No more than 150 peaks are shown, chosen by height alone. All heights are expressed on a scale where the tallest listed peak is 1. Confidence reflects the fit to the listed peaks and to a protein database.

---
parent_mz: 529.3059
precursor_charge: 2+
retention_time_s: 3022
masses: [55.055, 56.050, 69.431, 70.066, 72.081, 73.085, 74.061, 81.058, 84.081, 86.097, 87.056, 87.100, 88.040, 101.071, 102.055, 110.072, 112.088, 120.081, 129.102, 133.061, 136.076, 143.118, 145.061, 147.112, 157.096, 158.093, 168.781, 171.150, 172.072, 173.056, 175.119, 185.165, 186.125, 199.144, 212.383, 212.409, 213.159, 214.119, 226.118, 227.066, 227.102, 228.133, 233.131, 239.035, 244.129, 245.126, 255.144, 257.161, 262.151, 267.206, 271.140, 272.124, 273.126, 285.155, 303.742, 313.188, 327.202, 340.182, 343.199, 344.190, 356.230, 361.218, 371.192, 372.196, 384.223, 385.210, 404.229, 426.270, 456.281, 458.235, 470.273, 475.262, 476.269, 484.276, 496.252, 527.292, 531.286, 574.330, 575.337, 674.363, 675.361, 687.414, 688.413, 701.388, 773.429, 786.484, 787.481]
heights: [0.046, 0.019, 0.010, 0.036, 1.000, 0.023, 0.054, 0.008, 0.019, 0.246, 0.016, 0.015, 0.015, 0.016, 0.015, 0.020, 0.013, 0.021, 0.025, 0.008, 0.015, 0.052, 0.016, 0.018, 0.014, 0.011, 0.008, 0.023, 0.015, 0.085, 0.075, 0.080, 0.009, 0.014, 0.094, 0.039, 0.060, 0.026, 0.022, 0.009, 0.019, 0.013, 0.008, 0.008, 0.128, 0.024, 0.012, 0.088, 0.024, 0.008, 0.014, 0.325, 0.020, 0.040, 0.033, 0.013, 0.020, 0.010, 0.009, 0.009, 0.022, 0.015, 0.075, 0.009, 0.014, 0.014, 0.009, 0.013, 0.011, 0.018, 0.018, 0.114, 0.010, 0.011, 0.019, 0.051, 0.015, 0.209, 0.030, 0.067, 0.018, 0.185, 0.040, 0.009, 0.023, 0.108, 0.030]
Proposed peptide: DGVVLVNVSR - very high, 99%
Mods: none; Precursor error: +4.2 ppm; Bond coverage: 8 of 9; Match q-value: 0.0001; Source protein: D-lactate dehydrogenase (FTRO_0060350, A0A3F3HFV6); Position in protein: 226-235; Measured neutral mass: 1056.597 Da; Stretches of unproven order: D1-G2
Peak assignments: [(175.12, "y(1)+"), (262.15, "y(2)+"), (361.22, "y(3)+"), (475.26, "y(4)+"), (574.33, "y(5)+"), (687.41, "y(6)+"), (786.48, "y(7)+"), (173.06, "b(2)+"), (272.12, "b(3)+"), (371.19, "b(4)+"), (484.28, "b(5)+"), (158.09, "y(1)-NH3+"), (245.13, "y(2)-NH3+"), (344.19, "y(3)-NH3+"), (458.24, "y(4)-NH3+"), (88.04, "a(1)+"), (145.06, "a(2)+"), (244.13, "a(3)+"), (343.20, "a(4)+"), (456.28, "a(5)+"), (129.10, "GV-CO internal"), (157.10, "GV internal"), (171.15, "VV-CO internal"), (185.17, "VL-CO internal"), (186.13, "VN-CO internal"), (199.14, "VV internal"), (213.16, "VL internal"), (214.12, "VN internal"), (313.19, "VNV internal"), (327.20, "LVN internal"), (426.27, "VLVN internal"), (72.08, "Imm-V"), (86.10, "Imm-L/I"), (87.06, "Imm-N"), (112.09, "Imm-R-NH3"), (73.09, "Imm-V isotope"), (87.10, "Imm-L/I isotope"), (273.13, "b(3)+ isotope"), (372.20, "b(4)+ isotope"), (476.27, "y(4)+ isotope"), (575.34, "y(5)+ isotope"), (688.41, "y(6)+ isotope"), (787.48, "y(7)+ isotope")]
Another precursor seems to contribute: GGGIVFGPTPR (2+), giving b(3)+ 172.07, b(4)+ 285.16, b(5)+ 384.22, y(4)+ 470.27, y(5)+ 527.29, y(6)+ 674.36, y(7)+ 773.43

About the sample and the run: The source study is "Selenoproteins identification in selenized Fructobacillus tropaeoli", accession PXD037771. Biological source: Fructobacillus tropaeoli. Digestion enzyme: trypsin. The fragmentation method was HCD, and the measurements were made on Q Exactive HF.